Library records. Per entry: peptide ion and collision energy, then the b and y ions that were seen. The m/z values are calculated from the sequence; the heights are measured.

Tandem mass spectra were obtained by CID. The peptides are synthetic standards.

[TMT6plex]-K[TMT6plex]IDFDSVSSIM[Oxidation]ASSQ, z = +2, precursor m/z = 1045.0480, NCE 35
<peaks>
(392.178, 2) y4
(539.213, 37) y5
(587.428, 17) b1
(632.371, 15) b7^2
(652.297, 3) y6
(675.887, 11) b8^2
(700.512, 13) b2
(719.403, 29) b9^2
(739.329, 2) y7
(775.945, 43) b10^2
(815.539, 71) b3
(826.361, 8) y8
(849.463, 100) b11^2
(884.981, 88) b12^2
(925.430, 5) y9
(928.497, 55) b13^2
(962.608, 43) b4
(972.013, 38) b14^2
(1077.635, 88) b5
(1164.667, 11) b6
(1263.735, 40) b7
(1274.557, 10) y12
(1350.767, 19) b8
(1389.584, 1) y13
(1437.799, 13) b9
(1502.668, 1) y14
(1550.883, 32) b10
(1697.918, 6) b11
(1768.956, 2) b12
</peaks>

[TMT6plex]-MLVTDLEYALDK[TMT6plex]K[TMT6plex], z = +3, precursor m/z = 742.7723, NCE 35
<peaks>
(361.211, 13) b1
(367.270, 100) y2^2
(376.276, 11) y1
(424.784, 8) y3^2
(474.295, 17) b2
(481.326, 11) y4^2
(516.845, 12) y5^2
(573.363, 20) b3
(598.376, 42) y6^2
(662.897, 5) y7^2
(674.411, 6) b4
(719.440, 53) y8^2
(776.953, 8) y9^2
(789.438, 51) b5
(827.477, 18) y10^2
(848.561, 14) y3
(877.011, 16) y11^2
(902.522, 9) b6
(926.021, 16) b12^2
(933.553, 35) y12^2
(961.645, 10) y4
(1031.564, 29) b7
(1032.682, 20) y5
(1194.628, 6) b8
(1195.745, 7) y6
(1265.665, 7) b9
(1324.788, 2) y7
(1378.749, 2) b10
(1493.776, 27) b11
</peaks>

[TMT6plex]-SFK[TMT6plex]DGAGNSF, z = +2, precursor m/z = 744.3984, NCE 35
<peaks>
(317.202, 11) b1
(464.271, 7) b2
(497.292, 18) b5^2
(532.811, 39) b6^2
(552.241, 18) y6
(561.321, 29) b7^2
(618.343, 100) b8^2
(661.859, 71) b9^2
(667.268, 4) y7
(821.529, 11) b3
(936.555, 79) b4
(993.577, 4) b5
(1024.526, 11) y8
(1064.614, 7) b6
(1121.635, 4) b7
(1171.594, 14) y9
</peaks>

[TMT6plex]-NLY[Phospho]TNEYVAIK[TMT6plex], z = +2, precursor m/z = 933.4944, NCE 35
<peaks>
(344.213, 28) b1
(376.276, 100) y1
(457.297, 20) b2
(489.360, 47) y2
(560.397, 90) y3
(659.465, 33) y4
(700.327, 25) b3
(761.891, 2) y10^2
(801.375, 13) b4
(822.529, 45) y5
(915.417, 72) b5
(951.571, 14) y6
(1044.460, 46) b6
(1065.614, 17) y7
(1166.662, 24) y8
(1207.523, 38) b7
(1306.592, 65) b8
(1377.629, 53) b9
(1409.692, 26) y9
(1490.713, 59) b10
(1522.776, 23) y10
</peaks>

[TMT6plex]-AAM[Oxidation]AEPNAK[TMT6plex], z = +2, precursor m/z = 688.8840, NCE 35
<peaks>
(301.207, 11) b1
(372.244, 12) b2
(376.276, 18) y1
(429.748, 5) y6^2
(447.313, 10) y2
(519.280, 9) b3
(561.356, 2) y3
(590.317, 12) b4
(658.409, 100) y4
(719.360, 41) b5
(787.451, 16) y5
(816.412, 1) b6
(858.488, 14) y6
(930.455, 5) b7
(1001.492, 9) b8
(1005.524, 9) y7
(1076.561, 8) y8
</peaks>

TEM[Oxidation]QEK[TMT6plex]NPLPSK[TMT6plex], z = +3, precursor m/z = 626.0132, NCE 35
<peaks>
(280.684, 3) y3^2
(376.276, 3) y1
(385.752, 3) y5^2
(463.308, 1) y2
(496.750, 1) b6^2
(553.771, 4) b7^2
(560.361, 83) y3
(602.297, 1) b8^2
(658.840, 100) b9^2
(770.497, 4) y5
(823.471, 1) y10^2
(1106.535, 1) b7
</peaks>

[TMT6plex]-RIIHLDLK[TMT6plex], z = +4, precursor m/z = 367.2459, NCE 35
<peaks>
(245.184, 5) y2^2
(250.181, 2) b2^2
(302.697, 1) y3^2
(326.541, 100) b6^3
(359.239, 2) y4^2
(360.904, 7) y7^3
(375.253, 39) b4^2
(376.276, 45) y1
(431.795, 6) b5^2
(489.360, 89) y2
(545.850, 2) b7^2
(604.387, 5) y3
</peaks>

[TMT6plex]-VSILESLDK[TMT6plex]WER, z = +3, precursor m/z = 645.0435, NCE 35
<peaks>
(304.162, 4) y2
(329.239, 10) b1
(416.271, 10) b2
(424.253, 100) y4^2
(481.766, 8) y5^2
(490.241, 7) y3
(529.355, 23) b3
(538.309, 5) y6^2
(581.825, 41) y7^2
(702.888, 10) y9^2
(722.445, 27) b9^2
(759.430, 8) y10^2
(771.481, 33) b5
(802.946, 41) y11^2
(815.484, 13) b10^2
(847.499, 7) y4
(858.513, 13) b6
(880.006, 78) b11^2
(962.526, 3) y5
(971.597, 5) b7
(1075.610, 2) y6
(1086.624, 45) b8
(1162.642, 3) y7
(1291.684, 2) y8
(1404.768, 2) y9
(1604.885, 1) y11
</peaks>

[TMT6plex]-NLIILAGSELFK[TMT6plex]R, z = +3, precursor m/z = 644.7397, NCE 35
<peaks>
(266.692, 2) y2^2
(340.226, 4) y3^2
(344.213, 39) b1
(396.768, 78) y4^2
(457.297, 54) b2
(461.290, 6) y5^2
(504.806, 14) y6^2
(532.377, 4) y2
(533.316, 18) y7^2
(568.835, 34) y8^2
(570.381, 80) b3
(625.377, 32) y9^2
(679.445, 9) y3
(681.919, 78) y10^2
(683.465, 100) b4
(738.461, 51) y11^2
(792.529, 12) y4
(795.003, 34) y12^2
(796.549, 40) b5
(867.586, 23) b6
(879.550, 51) b12^2
(921.572, 5) y5
(924.608, 11) b7
(1008.604, 6) y6
(1011.640, 5) b8
(1065.625, 22) y7
(1136.662, 19) y8
(1140.683, 15) b9
(1249.747, 12) y9
(1253.767, 3) b10
(1362.831, 7) y10
(1400.835, 3) b11
(1475.915, 1) y11
</peaks>

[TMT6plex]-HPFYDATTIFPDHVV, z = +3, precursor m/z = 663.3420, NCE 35
<peaks>
(306.179, 1) b3^2
(354.214, 1) y3
(367.229, 6) b1
(387.710, 3) b4^2
(445.224, 21) b5^2
(469.241, 1) y4
(480.742, 23) b6^2
(514.774, 1) y9^2
(531.266, 17) b7^2
(550.293, 3) y10^2
(566.293, 49) y5
(581.790, 30) b8^2
(607.806, 55) y11^2
(611.350, 8) b3
(638.332, 25) b9^2
(689.338, 3) y12^2
(711.866, 48) b10^2
(713.362, 100) y6
(760.393, 3) b11^2
(774.414, 4) b4
(811.398, 6) y14^2
(826.446, 25) y7
(886.436, 6) b13^2
(889.441, 3) b5
(927.493, 15) y8
(935.970, 3) b14^2
(960.478, 4) b6
(1028.541, 8) y9
(1061.525, 4) b7
(1099.578, 1) y10
</peaks>

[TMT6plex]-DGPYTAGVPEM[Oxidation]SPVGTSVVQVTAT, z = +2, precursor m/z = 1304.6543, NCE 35
<peaks>
(519.277, 1) y5
(662.335, 2) b4
(763.382, 2) b5
(834.419, 7) b6
(891.441, 6) b7
(962.515, 8) y10
(990.509, 100) b8
(1158.636, 23) y12
(1216.605, 2) b10
(1245.668, 4) y13
(1363.640, 5) b11
(1392.704, 1) y14
(1450.672, 5) b12
(1618.799, 55) y16
(1646.793, 7) b14
(1774.889, 3) y18
(1804.862, 2) b16
(1990.963, 3) b18
</peaks>